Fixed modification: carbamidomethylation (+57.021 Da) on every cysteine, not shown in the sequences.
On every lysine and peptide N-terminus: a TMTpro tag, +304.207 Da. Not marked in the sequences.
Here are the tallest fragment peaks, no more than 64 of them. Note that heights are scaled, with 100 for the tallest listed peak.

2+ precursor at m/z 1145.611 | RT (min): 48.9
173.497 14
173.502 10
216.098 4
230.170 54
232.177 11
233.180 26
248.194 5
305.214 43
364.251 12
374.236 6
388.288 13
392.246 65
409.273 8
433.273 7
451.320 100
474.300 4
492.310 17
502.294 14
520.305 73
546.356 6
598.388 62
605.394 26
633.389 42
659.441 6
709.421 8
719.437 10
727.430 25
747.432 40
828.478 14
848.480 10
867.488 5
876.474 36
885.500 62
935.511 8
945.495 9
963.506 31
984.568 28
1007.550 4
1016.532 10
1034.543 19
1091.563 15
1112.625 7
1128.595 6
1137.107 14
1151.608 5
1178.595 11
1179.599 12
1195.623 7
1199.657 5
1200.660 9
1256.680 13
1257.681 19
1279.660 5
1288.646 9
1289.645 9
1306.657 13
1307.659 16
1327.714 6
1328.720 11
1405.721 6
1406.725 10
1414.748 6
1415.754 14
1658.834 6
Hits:
1. SQLNESAGSQVGTEFK (confidence 99%)
Mods: only the fixed ones; Chemical formula: C86[13C]14H162N22[15N]4O34; Explained intensity: 80%; Backbone bonds with an ion: 15 of 15; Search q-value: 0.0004; From protein: E3 SUMO-protein ligase RanBP2 (Ranbp2, A0A8I5YC36); Organism: Rattus norvegicus; Order not shown by the fragments: none
Fragment assignments: 216.098 = internal SQ; 305.214 = whole tag; 364.251 = a1; 392.246 = b1; 451.320 = y1; 492.310 = a2; 502.294 = b2-H2O; 520.305 = b2; 598.388 = y2; 605.394 = a3; 633.389 = b3; 709.421 = y3-H2O; 719.437 = a4; 727.430 = y3; 747.432 = b4; 828.478 = y4; 848.480 = a5; 867.488 = y5-H2O; 876.474 = b5; 885.500 = y5; 935.511 = a6; 945.495 = b6-H2O; 963.506 = b6; 984.568 = y6; 1016.532 = b7-H2O; 1034.543 = b7; 1091.563 = b8; 1112.625 = y7; 1137.107 = precursor-NH3++; 1178.595 = b9; 1179.599 = b9 isotope; 1199.657 = y8; 1256.680 = y9; 1257.681 = y9 isotope; 1288.646 = b10-H2O; 1289.645 = b10-H2O isotope; 1306.657 = b10; 1307.659 = b10 isotope; 1327.714 = y10; 1405.721 = b11; 1406.725 = b11 isotope; 1414.748 = y11

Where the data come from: The sample derives from Rattus norvegicus. Recorded for this sample: material: whole brain. The digestion used trypsin. Acquired on Orbitrap Fusion with HCD.